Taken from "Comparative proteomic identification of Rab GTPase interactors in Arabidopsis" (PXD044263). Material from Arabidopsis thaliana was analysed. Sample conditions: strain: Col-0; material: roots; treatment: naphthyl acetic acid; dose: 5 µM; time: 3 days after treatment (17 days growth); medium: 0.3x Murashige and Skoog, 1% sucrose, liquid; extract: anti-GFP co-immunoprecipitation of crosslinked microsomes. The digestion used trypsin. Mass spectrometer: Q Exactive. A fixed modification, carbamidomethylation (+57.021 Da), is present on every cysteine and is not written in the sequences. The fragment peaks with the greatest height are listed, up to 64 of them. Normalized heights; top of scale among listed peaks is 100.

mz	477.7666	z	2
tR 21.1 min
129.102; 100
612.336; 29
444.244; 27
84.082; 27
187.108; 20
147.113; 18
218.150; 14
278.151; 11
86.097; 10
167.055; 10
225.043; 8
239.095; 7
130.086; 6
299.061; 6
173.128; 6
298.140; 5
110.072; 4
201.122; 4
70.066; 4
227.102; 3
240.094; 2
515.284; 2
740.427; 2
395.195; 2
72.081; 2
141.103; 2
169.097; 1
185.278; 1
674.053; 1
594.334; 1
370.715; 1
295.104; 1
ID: DVKPAPEAK
Certainty: 0.99
Monoisotopic mass: 953.5182 Da; Precursor mass error: +0.5 ppm; Bonds covered: 6 of 8; From protein: Allene oxide cyclase 3, chloroplastic (AOC3, Q9LS01); Species: Arabidopsis thaliana; Observed mass: 953.519 Da
Matched peaks: 70.066 [immonium P], 72.081 [immonium V], 84.082 [immonium K-NH3], 129.102 [y1-H2O], 130.086 [y1-NH3], 147.113 [y1], 187.108 [a2], 201.122 [y2-NH3], 218.150 [y2], 298.140 [internal APE], 370.715 [y7 2+], 395.195 [internal PAPE], 444.244 [y4], 515.284 [y5], 594.334 [y6-H2O], 612.336 [y6], 740.427 [y7]